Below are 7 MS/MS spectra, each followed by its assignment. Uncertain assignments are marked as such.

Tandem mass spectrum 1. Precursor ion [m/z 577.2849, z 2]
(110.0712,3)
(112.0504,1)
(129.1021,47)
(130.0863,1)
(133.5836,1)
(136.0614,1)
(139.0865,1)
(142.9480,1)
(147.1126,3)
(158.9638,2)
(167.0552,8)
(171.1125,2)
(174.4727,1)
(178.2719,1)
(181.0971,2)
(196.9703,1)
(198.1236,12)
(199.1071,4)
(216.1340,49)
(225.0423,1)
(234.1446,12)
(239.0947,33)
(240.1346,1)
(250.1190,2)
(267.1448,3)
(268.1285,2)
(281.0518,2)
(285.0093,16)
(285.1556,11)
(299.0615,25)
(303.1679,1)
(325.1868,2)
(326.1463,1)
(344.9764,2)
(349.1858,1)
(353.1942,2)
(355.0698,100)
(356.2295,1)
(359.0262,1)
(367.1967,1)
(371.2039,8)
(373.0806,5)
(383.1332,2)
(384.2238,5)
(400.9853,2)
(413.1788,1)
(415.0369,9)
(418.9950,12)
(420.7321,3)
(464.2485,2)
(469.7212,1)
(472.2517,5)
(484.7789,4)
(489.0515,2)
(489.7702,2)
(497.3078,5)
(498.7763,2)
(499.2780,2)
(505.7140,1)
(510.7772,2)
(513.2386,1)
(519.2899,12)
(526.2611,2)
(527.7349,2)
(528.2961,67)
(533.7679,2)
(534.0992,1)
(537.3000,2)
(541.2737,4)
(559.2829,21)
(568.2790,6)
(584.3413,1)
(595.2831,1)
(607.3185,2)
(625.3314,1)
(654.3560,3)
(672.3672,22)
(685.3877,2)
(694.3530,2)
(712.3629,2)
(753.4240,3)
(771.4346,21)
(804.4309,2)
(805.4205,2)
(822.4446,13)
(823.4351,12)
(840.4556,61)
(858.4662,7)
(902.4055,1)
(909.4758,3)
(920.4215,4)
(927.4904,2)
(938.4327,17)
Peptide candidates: {"SKS(ph)VLSTHSK": 0.99}
Peaks accounted for: 147.1126 (y1+); 234.1446 (y2+); 371.2039 (y3+); 472.2517 (y4+); 559.2829 (y5+); 672.3672 (y6+); 771.4346 (y7+); 938.4327 (y8+); 469.7212 (y8++); 533.7679 (y9++); 216.1340 (b2+); 383.1332 (b3+); 595.2831 (b5+); 920.4215 (b8+); 129.1021 (y1-H2O+); 130.0863 (y1-NH3+); 353.1942 (y3-H2O+); 541.2737 (y5-H2O+); 654.3560 (y6-H2O+); 753.4240 (y7-H2O+); 840.4556 (y8-H3PO4+); 420.7321 (y8-H3PO4++); 484.7789 (y9-H3PO4++); 198.1236 (b2-H2O+); 199.1071 (b2-NH3+); 285.1556 (b3-H3PO4+); 384.2238 (b4-H3PO4+); 497.3078 (b5-H3PO4+); 584.3413 (b6-H3PO4+); 685.3877 (b7-H3PO4+); 822.4446 (b8-H3PO4+); 902.4055 (b8-H2O+); 909.4758 (b9-H3PO4+); 528.2961 (precursor-H3PO4++); 568.2790 (precursor-H2O++); 326.1463 (int STH); 413.1788 (int STHS); 110.0712 (immonium H); 823.4351 (b8-H3PO4+ M+1)

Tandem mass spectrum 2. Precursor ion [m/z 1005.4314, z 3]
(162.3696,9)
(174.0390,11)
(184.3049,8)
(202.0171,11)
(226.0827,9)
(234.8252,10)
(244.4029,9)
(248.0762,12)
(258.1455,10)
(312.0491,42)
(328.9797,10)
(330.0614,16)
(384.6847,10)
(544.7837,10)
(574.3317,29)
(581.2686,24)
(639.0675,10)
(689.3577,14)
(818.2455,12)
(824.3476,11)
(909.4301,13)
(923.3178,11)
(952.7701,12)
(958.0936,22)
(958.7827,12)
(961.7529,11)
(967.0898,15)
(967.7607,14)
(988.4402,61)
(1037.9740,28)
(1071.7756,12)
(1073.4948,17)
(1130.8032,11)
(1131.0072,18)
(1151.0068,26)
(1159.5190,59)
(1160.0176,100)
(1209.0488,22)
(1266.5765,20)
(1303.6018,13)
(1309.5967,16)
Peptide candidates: none found

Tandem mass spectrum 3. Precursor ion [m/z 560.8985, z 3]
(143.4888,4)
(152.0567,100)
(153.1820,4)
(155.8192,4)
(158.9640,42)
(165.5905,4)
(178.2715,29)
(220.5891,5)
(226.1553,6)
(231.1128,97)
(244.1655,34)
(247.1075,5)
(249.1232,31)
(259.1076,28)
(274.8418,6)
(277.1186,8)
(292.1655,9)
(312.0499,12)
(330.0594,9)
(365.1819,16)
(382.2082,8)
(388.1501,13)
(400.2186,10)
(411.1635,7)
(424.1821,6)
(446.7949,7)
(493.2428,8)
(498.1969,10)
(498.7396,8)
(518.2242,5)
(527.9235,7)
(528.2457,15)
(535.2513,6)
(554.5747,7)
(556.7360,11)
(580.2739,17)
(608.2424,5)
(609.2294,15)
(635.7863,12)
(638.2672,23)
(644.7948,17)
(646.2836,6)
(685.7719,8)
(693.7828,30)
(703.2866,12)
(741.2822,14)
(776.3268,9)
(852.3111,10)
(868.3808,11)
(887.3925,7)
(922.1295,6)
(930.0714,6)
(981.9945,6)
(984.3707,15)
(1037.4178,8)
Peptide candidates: {"EFEYKDQDQSS(ph)PK": 0.98}
Peaks accounted for: 244.1655 (y2+); 411.1635 (y3+); 498.1969 (y4+); 741.2822 (y6+); 984.3707 (y8+); 556.7360 (y9++); 638.2672 (y10++); 776.3268 (y12++); 277.1186 (b2+); 226.1553 (y2-H2O+); 400.2186 (y4-H3PO4+); 608.2424 (y5-H2O+); 609.2294 (y5-NH3+); 852.3111 (y7-NH3+); 693.7828 (y11-H2O++); 259.1076 (b2-H2O+); 388.1501 (b3-H2O+); 1037.4178 (b8-H2O+); 249.1232 (a2+); 535.2513 (int YKDQ)

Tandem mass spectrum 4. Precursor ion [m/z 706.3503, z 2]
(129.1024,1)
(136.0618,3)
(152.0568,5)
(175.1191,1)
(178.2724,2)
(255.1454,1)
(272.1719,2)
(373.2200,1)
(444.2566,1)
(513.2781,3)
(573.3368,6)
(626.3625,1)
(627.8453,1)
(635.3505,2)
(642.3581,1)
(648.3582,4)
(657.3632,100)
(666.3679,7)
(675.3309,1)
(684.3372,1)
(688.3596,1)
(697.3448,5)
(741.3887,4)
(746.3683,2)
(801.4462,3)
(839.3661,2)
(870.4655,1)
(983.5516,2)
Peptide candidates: {"SSRLS(ph)LDSITPR": 0.98}
Peaks accounted for: 175.1191 (y1+); 272.1719 (y2+); 373.2200 (y3+); 573.3368 (y5+); 688.3596 (y6+); 801.4462 (y7+); 444.2566 (b4+); 839.3661 (b7+); 255.1454 (y2-NH3+); 870.4655 (y8-H3PO4+); 983.5516 (y9-H3PO4+); 513.2781 (b5-H3PO4+); 626.3625 (b6-H3PO4+); 741.3887 (b7-H3PO4+); 657.3632 (precursor-H3PO4++); 697.3448 (precursor-H2O++)

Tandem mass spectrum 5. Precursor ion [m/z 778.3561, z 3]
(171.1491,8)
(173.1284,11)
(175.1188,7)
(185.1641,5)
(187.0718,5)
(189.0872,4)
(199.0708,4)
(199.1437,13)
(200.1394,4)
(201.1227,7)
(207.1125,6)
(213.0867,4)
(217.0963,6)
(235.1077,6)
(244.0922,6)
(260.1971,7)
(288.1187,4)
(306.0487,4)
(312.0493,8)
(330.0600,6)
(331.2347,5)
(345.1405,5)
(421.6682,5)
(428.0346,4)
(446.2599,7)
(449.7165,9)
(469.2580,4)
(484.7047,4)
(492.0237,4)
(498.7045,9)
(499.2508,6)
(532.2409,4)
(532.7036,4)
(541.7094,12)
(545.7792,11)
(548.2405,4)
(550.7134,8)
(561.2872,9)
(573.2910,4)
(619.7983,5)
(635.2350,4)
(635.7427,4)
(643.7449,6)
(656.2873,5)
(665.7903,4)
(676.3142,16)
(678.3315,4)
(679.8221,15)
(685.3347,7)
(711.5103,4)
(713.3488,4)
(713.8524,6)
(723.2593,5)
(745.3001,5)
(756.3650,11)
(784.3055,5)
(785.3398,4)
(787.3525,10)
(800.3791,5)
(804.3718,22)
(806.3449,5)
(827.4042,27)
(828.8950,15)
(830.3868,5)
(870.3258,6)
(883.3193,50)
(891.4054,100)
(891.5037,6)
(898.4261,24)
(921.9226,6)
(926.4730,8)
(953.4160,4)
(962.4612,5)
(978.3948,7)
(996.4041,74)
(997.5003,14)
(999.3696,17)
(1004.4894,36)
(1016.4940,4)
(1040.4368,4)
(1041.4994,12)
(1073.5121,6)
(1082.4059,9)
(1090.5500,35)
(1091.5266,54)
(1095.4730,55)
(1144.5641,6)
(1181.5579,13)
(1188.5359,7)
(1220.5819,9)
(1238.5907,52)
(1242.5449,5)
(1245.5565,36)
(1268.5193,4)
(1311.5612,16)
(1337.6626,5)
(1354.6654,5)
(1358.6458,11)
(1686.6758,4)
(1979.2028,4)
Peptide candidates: {"KAS(ph)NETGDLVFSLSQDDDALK": 0.70, "KASNET(ph)GDLVFSLSQDDDALK": 0.30}
Peaks accounted for under the best match: 260.1971 (y2+); 331.2347 (y3+); 446.2599 (y4+); 561.2872 (y5+); 676.3142 (y6+); 804.3718 (y7+); 891.4054 (y8+); 1004.4894 (y9+); 1091.5266 (y10+); 1238.5907 (y11+); 619.7983 (y11++); 1337.6626 (y12+); 200.1394 (b2+); 883.3193 (b8+); 996.4041 (b9+); 498.7045 (b9++); 1095.4730 (b10+); 548.2405 (b10++); 1242.5449 (b11+); 787.3525 (y7-NH3+); 1073.5121 (y10-H2O+); 1220.5819 (y11-H2O+); 785.3398 (b8-H3PO4+); 898.4261 (b9-H3PO4+); 978.3948 (b9-H2O+); 449.7165 (b9-H3PO4++); 997.5003 (b10-H3PO4+); 499.2508 (b10-H3PO4++); 1144.5641 (b11-H3PO4+); 1311.5612 (b12-H2O+); 656.2873 (b12-H2O++); 173.1284 (int SL-CO); 187.0718 (int DA); 201.1227 (int SL); 207.1125 (int FS-CO); 217.0963 (int FS-H2O); 235.1077 (int FS); 244.0922 (int NE); 288.1187 (int ETG); 345.1405 (int NET)

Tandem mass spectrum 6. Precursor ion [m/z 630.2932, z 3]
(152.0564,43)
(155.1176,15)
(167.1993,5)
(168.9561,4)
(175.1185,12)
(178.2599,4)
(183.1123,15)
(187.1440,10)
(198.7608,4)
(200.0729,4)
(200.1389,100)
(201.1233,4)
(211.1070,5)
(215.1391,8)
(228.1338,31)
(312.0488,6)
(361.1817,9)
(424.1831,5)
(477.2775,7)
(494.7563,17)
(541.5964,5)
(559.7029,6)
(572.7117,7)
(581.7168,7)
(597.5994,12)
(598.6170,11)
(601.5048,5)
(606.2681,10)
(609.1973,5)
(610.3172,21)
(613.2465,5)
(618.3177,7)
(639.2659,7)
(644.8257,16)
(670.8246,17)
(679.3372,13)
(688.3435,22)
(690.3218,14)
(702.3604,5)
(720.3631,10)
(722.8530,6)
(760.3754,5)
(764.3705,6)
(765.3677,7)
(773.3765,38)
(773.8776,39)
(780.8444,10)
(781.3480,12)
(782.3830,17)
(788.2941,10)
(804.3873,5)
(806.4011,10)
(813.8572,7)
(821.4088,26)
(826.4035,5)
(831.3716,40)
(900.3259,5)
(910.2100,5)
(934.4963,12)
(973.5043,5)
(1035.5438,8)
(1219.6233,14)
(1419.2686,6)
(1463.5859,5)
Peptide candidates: {"NITSSS(ph)PSTITNESSKR": 0.98}
Peaks accounted for: 175.1185 (y1+); 477.2775 (y4+); 720.3631 (y6+); 821.4088 (y7+); 934.4963 (y8+); 1035.5438 (y9+); 1219.6233 (y11+); 610.3172 (y11++); 780.8444 (y14++); 831.3716 (y15++); 228.1338 (b2+); 702.3604 (y6-H2O+); 804.3873 (y7-NH3+); 644.8257 (y12-H3PO4++); 688.3435 (y13-H3PO4++); 782.3830 (y15-H3PO4++); 211.1070 (b2-NH3+); 200.1389 (a2+); 187.1440 (int IT-CO); 215.1391 (int IT); 781.3480 (y14++ M+1)

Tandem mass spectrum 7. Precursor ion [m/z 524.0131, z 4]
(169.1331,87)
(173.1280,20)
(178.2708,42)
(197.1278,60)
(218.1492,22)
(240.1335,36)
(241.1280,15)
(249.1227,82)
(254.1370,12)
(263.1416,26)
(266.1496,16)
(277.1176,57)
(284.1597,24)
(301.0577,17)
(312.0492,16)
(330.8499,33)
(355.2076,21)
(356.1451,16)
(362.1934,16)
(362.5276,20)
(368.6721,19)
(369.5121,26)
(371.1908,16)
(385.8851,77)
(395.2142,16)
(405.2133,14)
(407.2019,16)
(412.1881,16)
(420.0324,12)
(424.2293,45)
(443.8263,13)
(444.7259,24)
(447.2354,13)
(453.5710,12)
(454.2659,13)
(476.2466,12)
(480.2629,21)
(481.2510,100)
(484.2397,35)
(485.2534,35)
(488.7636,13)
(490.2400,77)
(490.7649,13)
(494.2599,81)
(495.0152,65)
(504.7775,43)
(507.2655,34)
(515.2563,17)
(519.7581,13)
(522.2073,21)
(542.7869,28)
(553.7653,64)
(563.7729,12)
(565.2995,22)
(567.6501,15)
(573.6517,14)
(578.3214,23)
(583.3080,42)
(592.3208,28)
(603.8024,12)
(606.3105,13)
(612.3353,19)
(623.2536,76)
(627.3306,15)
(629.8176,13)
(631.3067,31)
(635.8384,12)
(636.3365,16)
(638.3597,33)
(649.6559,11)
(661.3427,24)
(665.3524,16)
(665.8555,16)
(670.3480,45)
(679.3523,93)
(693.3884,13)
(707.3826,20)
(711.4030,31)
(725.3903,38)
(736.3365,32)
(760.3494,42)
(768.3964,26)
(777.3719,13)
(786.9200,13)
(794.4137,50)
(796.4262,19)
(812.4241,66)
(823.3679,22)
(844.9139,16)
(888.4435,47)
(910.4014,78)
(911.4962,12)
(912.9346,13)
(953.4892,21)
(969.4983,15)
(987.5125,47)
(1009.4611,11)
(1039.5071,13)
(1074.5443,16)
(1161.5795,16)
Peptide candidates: {"FEKPEEKVPVSSITS(ph)HAK": 0.98}
Peaks accounted for: 218.1492 (y2+); 355.2076 (y3+); 522.2073 (y4+); 623.2536 (y5+); 736.3365 (y6+); 368.6721 (y6++); 823.3679 (y7+); 412.1881 (y7++); 910.4014 (y8+); 1009.4611 (y9+); 553.7653 (y10++); 369.5121 (y10+++); 844.9139 (y15++); 606.3105 (y16+++); 277.1176 (b2+); 405.2133 (b3+); 631.3067 (b5+); 760.3494 (b6+); 888.4435 (b7+); 444.7259 (b7++); 987.5125 (b8+); 494.2599 (b8++); 542.7869 (b9++); 362.1934 (b9+++); 592.3208 (b10++); 395.2142 (b10+++); 635.8384 (b11++); 424.2293 (b11+++); 679.3523 (b12++); 263.1416 (y5-H3PO4++); 638.3597 (y6-H3PO4+); 725.3903 (y7-H3PO4+); 812.4241 (y8-H3PO4+); 911.4962 (y9-H3PO4+); 504.7775 (y10-H3PO4++); 969.4983 (b8-H2O+); 670.3480 (b12-H2O++); 249.1227 (a2+); 519.7581 (precursor-NH3++++); 169.1331 (int VP-CO); 197.1278 (int VP); 266.1496 (int PVS-H2O); 284.1597 (int PVS); 356.1451 (int PEE); 371.1908 (int PVSS); 454.2659 (int EKVP); 484.2397 (int EKPE); 583.3080 (int PEEKV); 362.5276 (b9+++ M+1); 636.3365 (b11++ M+1)

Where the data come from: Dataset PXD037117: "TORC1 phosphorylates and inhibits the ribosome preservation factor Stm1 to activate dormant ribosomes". The study's record names Saccharomyces cerevisiae and Homo sapiens. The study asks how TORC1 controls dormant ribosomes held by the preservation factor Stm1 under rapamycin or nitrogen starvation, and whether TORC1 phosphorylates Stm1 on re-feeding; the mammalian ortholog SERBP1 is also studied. Source instrument: Orbitrap Fusion Lumos.